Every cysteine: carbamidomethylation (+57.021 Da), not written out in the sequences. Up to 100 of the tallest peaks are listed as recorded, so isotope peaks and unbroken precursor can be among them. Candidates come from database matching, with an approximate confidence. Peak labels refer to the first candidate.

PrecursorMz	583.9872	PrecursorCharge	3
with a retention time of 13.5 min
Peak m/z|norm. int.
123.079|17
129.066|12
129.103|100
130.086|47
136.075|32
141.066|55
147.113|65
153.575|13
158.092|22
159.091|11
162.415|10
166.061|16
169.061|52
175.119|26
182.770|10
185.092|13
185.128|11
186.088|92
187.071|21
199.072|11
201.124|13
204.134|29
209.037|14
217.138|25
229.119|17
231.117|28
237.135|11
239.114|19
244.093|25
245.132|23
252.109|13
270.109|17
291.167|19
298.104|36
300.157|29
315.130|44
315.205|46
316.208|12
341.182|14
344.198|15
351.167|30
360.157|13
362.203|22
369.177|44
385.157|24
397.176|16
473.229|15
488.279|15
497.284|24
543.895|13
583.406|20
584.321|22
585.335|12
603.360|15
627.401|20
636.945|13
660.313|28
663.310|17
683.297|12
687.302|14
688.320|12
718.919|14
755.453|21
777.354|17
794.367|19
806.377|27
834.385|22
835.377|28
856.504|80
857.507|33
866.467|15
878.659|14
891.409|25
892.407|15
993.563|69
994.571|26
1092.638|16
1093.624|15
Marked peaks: 147.11 y1, 315.21 y3, 627.40 y6, 755.45 y7, 856.50 y8, 993.56 y9, 497.28 y9^2, 1092.64 y10, 603.36 y11^2, 186.09 b2, 315.13 b3, 129.10 y1-H2O, 130.09 y1-NH3, 201.12 y2-NH3, 488.28 y9-H2O^2, 169.06 b2-NH3, 298.10 b3-NH3, 397.18 b4-NH3, 158.09 a2, 360.16 int EVM, 316.21 y3 isotope, 857.51 y8 isotope, 994.57 y9 isotope
Interpretation: ANEVMLVHTQGRVPAK, probability 0.99
Theoretical neutral mass: 1748.9356 Da
Error: +2.4 ppm
Cleavages seen: 10 of 15
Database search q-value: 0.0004
Protein match: Probable cytosol aminopeptidase (pepA, A0A0K2G6Y2)
Protein positions: 60-75
Protein's organism: Nitrospira moscoviensis
Observed mass: 1748.940 Da

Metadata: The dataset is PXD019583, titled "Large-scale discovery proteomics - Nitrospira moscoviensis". Sample from Nitrospira moscoviensis. Experimental condition: strain: M-1; genome: NZ_CP011801.1; material: cells; medium: NOB mineral salts medium with nitrite; setting: membrane bioreactor, steady state; extract: membrane protein fraction (DDM solubilised). Digestion of the proteins employed trypsin. Analysis was carried out on Q Exactive.